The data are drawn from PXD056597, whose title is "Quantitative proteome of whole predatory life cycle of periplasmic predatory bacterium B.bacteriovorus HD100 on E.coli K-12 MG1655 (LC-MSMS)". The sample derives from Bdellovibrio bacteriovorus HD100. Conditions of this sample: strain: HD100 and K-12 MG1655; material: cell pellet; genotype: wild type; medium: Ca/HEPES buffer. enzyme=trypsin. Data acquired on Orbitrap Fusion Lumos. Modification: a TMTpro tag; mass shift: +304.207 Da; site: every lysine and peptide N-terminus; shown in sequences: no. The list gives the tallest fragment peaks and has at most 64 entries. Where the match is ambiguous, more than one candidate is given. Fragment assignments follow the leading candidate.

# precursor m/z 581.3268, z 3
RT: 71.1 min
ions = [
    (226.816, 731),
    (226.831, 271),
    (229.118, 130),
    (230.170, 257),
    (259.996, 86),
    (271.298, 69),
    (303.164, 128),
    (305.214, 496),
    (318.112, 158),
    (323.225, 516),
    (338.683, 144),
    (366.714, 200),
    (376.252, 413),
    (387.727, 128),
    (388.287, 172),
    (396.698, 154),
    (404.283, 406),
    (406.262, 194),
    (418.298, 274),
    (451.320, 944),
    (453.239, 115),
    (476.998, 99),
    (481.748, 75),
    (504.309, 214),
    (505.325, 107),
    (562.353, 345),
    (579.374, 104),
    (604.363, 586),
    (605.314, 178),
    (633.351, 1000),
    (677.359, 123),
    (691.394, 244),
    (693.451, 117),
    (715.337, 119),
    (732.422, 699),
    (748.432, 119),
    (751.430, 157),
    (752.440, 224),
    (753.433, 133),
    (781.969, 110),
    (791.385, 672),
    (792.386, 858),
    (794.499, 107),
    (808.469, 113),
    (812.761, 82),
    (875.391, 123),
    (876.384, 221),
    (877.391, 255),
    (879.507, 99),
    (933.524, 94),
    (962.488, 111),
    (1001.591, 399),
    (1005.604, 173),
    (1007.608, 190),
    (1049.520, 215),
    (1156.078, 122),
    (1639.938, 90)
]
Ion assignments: y1 +K (451.32), y3 +LE (693.45), y4 +D (808.47), y5 +A (879.51), b1 +A (376.25), b2 +Q (504.31), b3 +E (633.35), b4 +V (732.42), b7 +MAD (1049.52), y2-H2O (562.35), int MAD (318.11), tag ion (305.21)
Proposed peptide: AQEVMADLEK
Probability: 0.99
Lower-ranked matches: none
Monoisotopic mass: 1740.9577 Da
Mass error: +0.5 ppm
Share of listed intensity explained: 33%
Cleavages seen: 8 of 9
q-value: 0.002
Protein: tRNA 2-selenouridine synthase (selU, Q6MK43)
Precursor neutral mass: 1740.959 Da
Order not fixed by the main ion series: L8-E9